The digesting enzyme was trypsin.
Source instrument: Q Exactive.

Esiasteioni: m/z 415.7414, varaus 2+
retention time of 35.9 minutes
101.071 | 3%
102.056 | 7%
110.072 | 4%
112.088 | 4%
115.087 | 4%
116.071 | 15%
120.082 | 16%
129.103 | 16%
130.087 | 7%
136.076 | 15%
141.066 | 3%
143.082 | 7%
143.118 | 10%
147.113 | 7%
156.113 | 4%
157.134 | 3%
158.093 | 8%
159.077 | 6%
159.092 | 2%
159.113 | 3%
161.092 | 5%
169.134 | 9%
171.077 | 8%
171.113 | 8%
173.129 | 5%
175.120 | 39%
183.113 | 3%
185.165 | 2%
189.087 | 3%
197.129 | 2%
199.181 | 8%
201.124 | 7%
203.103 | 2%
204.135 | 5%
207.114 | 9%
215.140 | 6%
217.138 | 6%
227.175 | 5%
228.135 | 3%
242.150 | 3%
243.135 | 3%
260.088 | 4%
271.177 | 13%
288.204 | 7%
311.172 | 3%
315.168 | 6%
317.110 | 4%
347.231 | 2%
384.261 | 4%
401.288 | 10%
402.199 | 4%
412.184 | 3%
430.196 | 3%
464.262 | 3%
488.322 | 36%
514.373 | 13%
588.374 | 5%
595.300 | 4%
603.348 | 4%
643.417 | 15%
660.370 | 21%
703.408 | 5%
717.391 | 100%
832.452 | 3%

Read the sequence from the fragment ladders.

Precursor record: m/z 415.7414 | charge 2+ | neutral mass 829.468 Da.

The y series is read from the C-terminus and starts from water plus a proton (19.018):
y1 175.120: +156.102 = R
y2 288.204: +113.084 = L/I
y3 401.288: +113.084 = L/I
y4 488.322: +87.034 = S
y5 603.348: +115.026 = D
y6 660.370: +57.022 = G
y7 717.391: +57.021 = G
What remains between the final y ion and the whole peptide (MH+)? 113.08 = L/I

From a start of one proton (1.007), the b ions read from the N-terminal end:
b2 171.113: +170.106 = a gap that could be A + V, or G + L/I
b3 228.135: +57.022 = G
b5 430.196: +202.061 = a gap that could be A + M, or D + S
What remains between the final b ion and the whole peptide (MH+, less water)? 382.27 = a gap (residues unknown)

We match the spectrum to LGGDSLLR, calculated mass 829.466 Da. Telling L from I takes more than these masses.

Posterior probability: 99%
What each peak is: 112.09 = R-NH3 immonium | 143.12 = a2 | 158.09 = y1-NH3 | 171.11 = b2 | 173.13 = int(SL-CO) | 175.12 = y1 | 183.11 = int(SL-H2O) | 199.18 = int(LL-CO) | 201.12 = int(SL) | 227.18 = int(LL) | 228.14 = b3 | 260.09 = int(GDS) | 271.18 = y2-NH3 | 288.20 = y2 | 317.11 = int(GGDS) | 384.26 = y3-NH3 | 401.29 = y3 | 402.20 = a5 | 412.18 = b5-H2O | 430.20 = b5 | 488.32 = y4 | 603.35 = y5 | 660.37 = y6 | 717.39 = y7